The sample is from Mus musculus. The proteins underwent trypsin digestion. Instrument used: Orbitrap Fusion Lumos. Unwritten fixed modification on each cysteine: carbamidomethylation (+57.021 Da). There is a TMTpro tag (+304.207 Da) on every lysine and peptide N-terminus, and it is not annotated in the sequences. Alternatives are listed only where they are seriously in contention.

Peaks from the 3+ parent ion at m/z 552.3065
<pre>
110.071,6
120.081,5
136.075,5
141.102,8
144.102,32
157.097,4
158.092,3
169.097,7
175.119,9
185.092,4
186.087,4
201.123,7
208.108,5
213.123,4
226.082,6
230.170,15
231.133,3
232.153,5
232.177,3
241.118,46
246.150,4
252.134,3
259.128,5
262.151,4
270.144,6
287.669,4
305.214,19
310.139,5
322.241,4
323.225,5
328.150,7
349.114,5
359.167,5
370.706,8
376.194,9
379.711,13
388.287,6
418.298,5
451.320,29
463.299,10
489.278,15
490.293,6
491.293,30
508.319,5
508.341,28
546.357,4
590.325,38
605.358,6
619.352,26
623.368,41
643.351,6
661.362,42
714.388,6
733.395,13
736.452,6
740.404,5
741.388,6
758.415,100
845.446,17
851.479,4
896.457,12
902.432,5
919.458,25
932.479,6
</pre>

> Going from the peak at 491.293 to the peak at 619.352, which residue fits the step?
Gap 128.059: glutamine (Q), residue mass 128.059.

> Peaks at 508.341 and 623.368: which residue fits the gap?
The match is asparagine (N) with deamidation: gap 115.027, residue mass 115.027.

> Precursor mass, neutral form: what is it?
First m/z − 1.00728, then × 3: 1653.898 Da.

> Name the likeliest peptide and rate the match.
WQNADLN[Deamidated]GK, firm

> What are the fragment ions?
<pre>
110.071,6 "unassigned"
120.081,5 "unassigned"
136.075,5 "unassigned"
141.102,8 "unassigned"
144.102,32 "unassigned"
157.097,4 "unassigned"
158.092,3 "unassigned"
169.097,7 "unassigned"
175.119,9 "unassigned"
185.092,4 "unassigned"
186.087,4 "unassigned"
201.123,7 "unassigned"
208.108,5 "unassigned"
213.123,4 "unassigned"
226.082,6 "unassigned"
230.170,15 "unassigned"
231.133,3 "unassigned"
232.153,5 "unassigned"
232.177,3 "unassigned"
241.118,46 "unassigned"
246.150,4 "unassigned"
252.134,3 "unassigned"
259.128,5 "unassigned"
262.151,4 "unassigned"
270.144,6 "unassigned"
287.669,4 "unassigned"
305.214,19 "whole tag"
310.139,5 "unassigned"
322.241,4 "unassigned"
323.225,5 "unassigned"
328.150,7 "unassigned"
349.114,5 "unassigned"
359.167,5 "unassigned"
370.706,8 "unassigned"
376.194,9 "unassigned"
379.711,13 "unassigned"
388.287,6 "unassigned"
418.298,5 "unassigned"
451.320,29 "y1"
463.299,10 "a1"
489.278,15 "unassigned"
490.293,6 "unassigned"
491.293,30 "b1"
508.319,5 "unassigned"
508.341,28 "y2"
546.357,4 "unassigned"
590.325,38 "unassigned"
605.358,6 "y3-H2O"
619.352,26 "b2"
623.368,41 "y3"
643.351,6 "unassigned"
661.362,42 "unassigned"
714.388,6 "unassigned"
733.395,13 "b3"
736.452,6 "y4"
740.404,5 "unassigned"
741.388,6 "unassigned"
758.415,100 "unassigned"
845.446,17 "unassigned"
851.479,4 "y5"
896.457,12 "unassigned"
902.432,5 "b5-NH3"
919.458,25 "b5"
932.479,6 "unassigned"
</pre>